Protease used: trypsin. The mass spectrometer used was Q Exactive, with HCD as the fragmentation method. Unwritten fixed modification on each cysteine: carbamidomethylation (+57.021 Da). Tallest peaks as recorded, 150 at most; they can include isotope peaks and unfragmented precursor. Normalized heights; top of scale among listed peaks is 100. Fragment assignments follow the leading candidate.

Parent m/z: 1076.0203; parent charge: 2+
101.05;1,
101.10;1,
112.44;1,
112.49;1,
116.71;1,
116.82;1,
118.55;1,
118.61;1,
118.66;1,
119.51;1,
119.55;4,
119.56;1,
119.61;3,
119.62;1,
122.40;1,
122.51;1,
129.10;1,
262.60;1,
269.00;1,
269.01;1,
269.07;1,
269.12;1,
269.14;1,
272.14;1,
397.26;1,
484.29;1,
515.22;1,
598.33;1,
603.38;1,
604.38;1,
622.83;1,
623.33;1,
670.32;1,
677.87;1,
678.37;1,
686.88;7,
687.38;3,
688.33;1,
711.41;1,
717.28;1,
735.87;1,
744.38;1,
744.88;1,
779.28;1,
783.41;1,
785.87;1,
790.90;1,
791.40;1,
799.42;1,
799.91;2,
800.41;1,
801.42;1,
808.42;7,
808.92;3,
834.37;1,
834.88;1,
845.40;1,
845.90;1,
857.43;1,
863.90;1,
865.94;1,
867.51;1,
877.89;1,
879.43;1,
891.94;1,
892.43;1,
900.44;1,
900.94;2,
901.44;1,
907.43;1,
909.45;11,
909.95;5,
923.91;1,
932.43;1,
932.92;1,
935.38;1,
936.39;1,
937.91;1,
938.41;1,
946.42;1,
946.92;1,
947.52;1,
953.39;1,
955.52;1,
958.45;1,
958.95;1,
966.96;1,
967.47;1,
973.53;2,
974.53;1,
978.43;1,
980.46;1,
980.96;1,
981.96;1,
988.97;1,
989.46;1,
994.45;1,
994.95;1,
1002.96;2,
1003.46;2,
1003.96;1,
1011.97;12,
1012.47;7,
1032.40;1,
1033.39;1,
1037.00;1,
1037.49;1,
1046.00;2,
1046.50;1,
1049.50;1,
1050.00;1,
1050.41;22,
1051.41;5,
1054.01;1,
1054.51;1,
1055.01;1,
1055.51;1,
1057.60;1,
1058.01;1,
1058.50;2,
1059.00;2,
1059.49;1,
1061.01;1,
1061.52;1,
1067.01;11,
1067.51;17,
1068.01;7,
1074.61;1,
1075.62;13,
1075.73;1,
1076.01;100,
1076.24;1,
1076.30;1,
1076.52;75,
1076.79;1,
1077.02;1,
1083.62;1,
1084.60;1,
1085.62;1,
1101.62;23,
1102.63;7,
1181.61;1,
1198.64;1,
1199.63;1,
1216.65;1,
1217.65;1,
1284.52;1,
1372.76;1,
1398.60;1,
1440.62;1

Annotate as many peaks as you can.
{"397.26": "y3 +HLK", "484.29": "y4 +S", "598.33": "y5 +N", "711.41": "y6 +L", "867.51": "y7 +R", "1101.62": "y9 +PH", "1216.65": "y10 +D", "1372.76": "y11 +R", "686.88": "y11(2+)", "808.42": "y13(2+) +QD", "865.94": "y14(2+) +D", "909.45": "y15(2+) +S", "966.96": "y16(2+) +D", "779.28": "b7", "935.38": "b8 +R", "1050.41": "b9 +D", "1284.52": "b11 +PH", "1440.62": "b12 +R", "834.37": "b14(2+) +LN", "877.89": "b15(2+) +S", "946.42": "b16(2+) +H", "1002.96": "b17(2+) +L", "129.10": "y1-18", "1083.62": "y9-18", "1084.60": "y9-17", "1198.64": "y10-18", "677.87": "y11-18(2+)", "678.37": "y11-17(2+)", "735.87": "y12-17(2+)", "799.42": "y13-18(2+)", "799.91": "y13-17(2+)", "857.43": "y14-17(2+)", "900.44": "y15-18(2+)", "900.94": "y15-17(2+)", "958.45": "y16-17(2+)", "1032.40": "b9-18", "1033.39": "b9-17", "937.91": "b16-17(2+)", "994.45": "b17-17(2+)", "1067.01": "prec-18(2+)", "1067.51": "prec-17(2+)", "1076.01": "prec(2+)", "272.14": "int DR", "515.22": "int DQDR", "687.38": "y11(2+) isotope", "800.41": "y13-17(2+) isotope", "808.92": "y13(2+) isotope", "834.88": "b14(2+) isotope", "901.44": "y15-17(2+) isotope", "909.95": "y15(2+) isotope", "936.39": "b8 isotope", "938.41": "b16-17(2+) isotope", "946.92": "b16(2+) isotope", "958.95": "y16-17(2+) isotope", "967.47": "y16(2+) isotope", "994.95": "b17-17(2+) isotope", "1003.46": "b17(2+) isotope", "1003.96": "b17(2+) 2nd isotope", "1051.41": "b9 isotope", "1068.01": "prec-17(2+) isotope", "1076.52": "prec(2+) isotope", "1077.02": "prec(2+) 2nd isotope", "1102.63": "y9 isotope", "1217.65": "y10 isotope"}

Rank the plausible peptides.
FADSDQDRDPHRLNSHLK - very strong, 99%

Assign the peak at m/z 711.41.
The peak at m/z 711.41 belongs to y6, i.e. the last 6 residues (LNSHLK), charge 1+.

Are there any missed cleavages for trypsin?
2, located after R8 and R12.